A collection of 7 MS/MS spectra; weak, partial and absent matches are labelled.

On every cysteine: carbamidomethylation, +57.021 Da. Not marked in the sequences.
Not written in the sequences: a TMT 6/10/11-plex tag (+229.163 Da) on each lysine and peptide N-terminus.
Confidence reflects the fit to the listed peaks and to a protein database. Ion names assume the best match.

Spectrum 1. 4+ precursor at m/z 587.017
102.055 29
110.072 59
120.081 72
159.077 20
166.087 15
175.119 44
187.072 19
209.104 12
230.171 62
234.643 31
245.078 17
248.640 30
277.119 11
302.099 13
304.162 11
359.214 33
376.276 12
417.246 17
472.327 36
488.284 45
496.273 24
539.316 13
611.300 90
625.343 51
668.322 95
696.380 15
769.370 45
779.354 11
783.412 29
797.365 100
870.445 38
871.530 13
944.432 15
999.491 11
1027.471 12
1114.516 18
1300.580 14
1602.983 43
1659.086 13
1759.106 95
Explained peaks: 175.119 = y1 +R, 304.162 = y2 +E, 417.246 = y3 +L, 488.284 = y4 +A, 625.343 = y5 +H, 696.380 = y6 +A, 783.412 = y7 +S, 870.445 = y8 +S, 999.491 = y9 +E, 1114.516 = y10 +D, 1300.580 = y12 +GE, 359.214 = b1 +E, 496.273 = b2 +H, 248.640 = b2(2+), 611.300 = b3 +D, 668.322 = b4 +G, 797.365 = b5 +E, 944.432 = b6 +F, 779.354 = b5-18, 1027.471 = b7-18, 769.370 = a5, 159.077 = internal TG, 187.072 = internal GE, 209.104 = internal AH, 245.078 = internal ED, 277.119 = internal EF, 302.099 = internal DGE, 102.055 = immonium E, 110.072 = immonium H, 120.081 = immonium F, 230.171 = intact tag
Peptide call: EHDGEFTGEDESSAHALER
ID confidence: almost certain
Molecular formula: C94[13C]4H146N27[15N]O39; Backbone bonds with an ion: 17 of 18; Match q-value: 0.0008; Source protein: Bromodomain adjacent to zinc finger domain protein 2B (BAZ2B, Q9UIF8); Stretches of unproven order: G8-E9

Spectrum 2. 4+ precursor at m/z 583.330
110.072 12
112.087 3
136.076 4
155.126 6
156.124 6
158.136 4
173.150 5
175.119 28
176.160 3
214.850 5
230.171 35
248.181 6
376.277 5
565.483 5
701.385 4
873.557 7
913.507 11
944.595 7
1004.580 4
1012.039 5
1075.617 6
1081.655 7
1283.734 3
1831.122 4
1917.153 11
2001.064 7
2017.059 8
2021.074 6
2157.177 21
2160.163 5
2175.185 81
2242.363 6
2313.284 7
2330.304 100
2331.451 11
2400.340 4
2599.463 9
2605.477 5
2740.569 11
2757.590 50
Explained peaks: 175.119 = y1 +R, 873.557 = b4, 944.595 = b5 +A, 1081.655 = b6 +H, 2330.304 = precursor, 110.072 = immonium H, 112.087 = immonium R-17, 230.171 = intact tag
Peptide call: SAQKAHNSVNKMGDR
ID confidence: highly likely
Molecular formula: C89[13C]12H171N28[15N]3O29S; Backbone bonds with an ion: 4 of 14; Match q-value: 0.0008; Source protein: Msx2-interacting protein (SPEN, Q96T58); Stretches of unproven order: S1-K4, N7-D14

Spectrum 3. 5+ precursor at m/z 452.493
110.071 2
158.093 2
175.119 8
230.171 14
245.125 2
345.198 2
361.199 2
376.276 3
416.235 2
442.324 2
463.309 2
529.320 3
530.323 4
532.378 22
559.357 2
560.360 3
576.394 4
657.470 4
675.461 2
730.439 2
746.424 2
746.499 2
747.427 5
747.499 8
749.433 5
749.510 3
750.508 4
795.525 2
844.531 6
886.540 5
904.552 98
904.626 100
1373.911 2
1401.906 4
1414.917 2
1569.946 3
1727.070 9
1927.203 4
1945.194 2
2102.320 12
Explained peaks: 175.119 = y1 +R, 532.378 = y2 +K, 1414.917 = y8, 844.531 = b4, 1401.906 = b7 +LSK, 1727.070 = b10 +PID, 158.093 = y1-17, 1373.911 = a7, 230.171 = intact tag
Peptide call: KAADLSKPIDKR
ID confidence: highly likely
Molecular formula: C90[13C]16H184N22[15N]4O26; Backbone bonds with an ion: 4 of 11; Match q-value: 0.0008; Source protein: WD repeat-containing protein 20 (WDR20, Q8TBZ3); Stretches of unproven order: K1-D4, L5-K7, P8-D10

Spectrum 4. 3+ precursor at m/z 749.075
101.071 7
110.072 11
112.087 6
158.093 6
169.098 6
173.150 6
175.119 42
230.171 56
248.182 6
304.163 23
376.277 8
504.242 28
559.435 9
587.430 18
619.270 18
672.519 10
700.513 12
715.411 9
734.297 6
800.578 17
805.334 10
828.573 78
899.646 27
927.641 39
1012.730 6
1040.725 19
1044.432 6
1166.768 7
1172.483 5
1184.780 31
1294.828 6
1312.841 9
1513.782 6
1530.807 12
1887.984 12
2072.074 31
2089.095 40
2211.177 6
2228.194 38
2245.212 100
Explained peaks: 175.119 = y1 +R, 715.411 = y6, 1530.807 = b9, 158.093 = y1-17, 1513.782 = b9-17, 2245.212 = precursor, 112.087 = immonium R-17, 230.171 = intact tag
Peptide call: ANEKWGRDDIENIAR
ID confidence: about even

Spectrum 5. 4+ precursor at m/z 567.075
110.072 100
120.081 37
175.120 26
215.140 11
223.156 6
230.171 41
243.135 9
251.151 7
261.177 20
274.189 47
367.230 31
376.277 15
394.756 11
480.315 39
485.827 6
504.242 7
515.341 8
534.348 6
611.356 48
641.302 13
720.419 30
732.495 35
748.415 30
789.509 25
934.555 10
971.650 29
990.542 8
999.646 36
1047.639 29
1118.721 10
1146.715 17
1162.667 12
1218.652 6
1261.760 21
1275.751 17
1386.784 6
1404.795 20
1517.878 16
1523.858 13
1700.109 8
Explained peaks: 175.120 = y1 +R, 732.495 = y4 +SKI, 934.555 = y6 +SD, 1047.639 = y7 +I, 1162.667 = y8 +D, 1275.751 = y9 +L, 1404.795 = y10 +E, 1517.878 = y11 +L, 367.230 = b1 +H, 480.315 = b2 +L, 611.356 = b3 +M, 748.415 = b4 +H, 990.542 = b6 +LE, 1218.652 = b8 +LD, 1386.784 = y10-18, 720.419 = a4, 215.140 = internal LE-28, 223.156 = internal HL-28, 243.135 = internal LE, 251.151 = internal HL, 110.072 = immonium H, 230.171 = intact tag
Peptide call: HLMHLELDISDSKIR
ID confidence: almost certain
Molecular formula: C94[13C]8H171N25[15N]2O28S; Backbone bonds with an ion: 11 of 14; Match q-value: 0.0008; Source protein: NADPH--cytochrome P450 reductase (POR, P16435); Stretches of unproven order: S10-D11, S12-I14

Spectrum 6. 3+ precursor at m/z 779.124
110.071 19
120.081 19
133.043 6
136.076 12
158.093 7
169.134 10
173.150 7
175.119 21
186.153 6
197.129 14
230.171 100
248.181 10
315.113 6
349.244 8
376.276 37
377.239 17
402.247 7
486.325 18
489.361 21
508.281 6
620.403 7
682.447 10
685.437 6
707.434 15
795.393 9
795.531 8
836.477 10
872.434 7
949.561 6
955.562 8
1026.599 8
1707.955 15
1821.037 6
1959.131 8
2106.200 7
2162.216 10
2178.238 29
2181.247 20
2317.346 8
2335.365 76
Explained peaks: 175.119 = y1 +R, 402.247 = y4 +GLG, 685.437 = y7 +GIL, 1959.131 = y17, 377.239 = b1 +F, 508.281 = b2 +M, 795.393 = b5 +GTE, 1707.955 = b12, 1821.037 = b13 +I, 158.093 = y1-17, 620.403 = y10-17(2+), 349.244 = a1, 2335.365 = precursor, 120.081 = immonium F, 230.171 = intact tag
Peptide call: FMGTELNGKTLGILGLGR
ID confidence: highly likely
Molecular formula: C99[13C]8H181N25[15N]2O28S; Backbone bonds with an ion: 8 of 17; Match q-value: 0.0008; Source protein: D-3-phosphoglycerate dehydrogenase (PHGDH, O43175); Stretches of unproven order: G3-E5, L6-L11, G15-G17

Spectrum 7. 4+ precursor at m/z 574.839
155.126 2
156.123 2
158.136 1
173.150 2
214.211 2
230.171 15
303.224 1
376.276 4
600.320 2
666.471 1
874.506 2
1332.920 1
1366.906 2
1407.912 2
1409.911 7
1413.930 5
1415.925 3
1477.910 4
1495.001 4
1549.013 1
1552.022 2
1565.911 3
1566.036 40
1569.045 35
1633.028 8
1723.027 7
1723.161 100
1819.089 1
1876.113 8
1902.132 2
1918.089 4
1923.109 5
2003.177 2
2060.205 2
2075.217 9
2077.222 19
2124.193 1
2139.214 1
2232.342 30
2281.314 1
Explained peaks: 376.276 = y1 +K, 1332.920 = y5, 1633.028 = y8 +GNE, 1819.089 = y10 +AD, 1902.132 = y11-64, 600.320 = b4-64, 303.224 = a1, 230.171 = intact tag
Peptide call: TM(+15.99)ADGNEKKLEK
ID confidence: highly likely
Molecular formula: C88[13C]16H178N20[15N]4O30S; Backbone bonds with an ion: 4 of 11; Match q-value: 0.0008; Source protein: 14-3-3 protein eta (YWHAH, Q04917); Stretches of unproven order: T1-M2, A3-D4, G5-E7, K8-E11

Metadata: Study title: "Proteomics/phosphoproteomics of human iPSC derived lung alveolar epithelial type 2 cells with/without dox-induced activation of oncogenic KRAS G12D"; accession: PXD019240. The analysed material came from Homo sapiens. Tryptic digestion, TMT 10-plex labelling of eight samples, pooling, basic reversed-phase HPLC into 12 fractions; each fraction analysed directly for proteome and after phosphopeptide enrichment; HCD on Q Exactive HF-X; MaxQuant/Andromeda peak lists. The proteins were cleaved with trypsin. The instrument used was Q Exactive HF-X. The software merged each recognised isotope cluster into one peak at charge 1.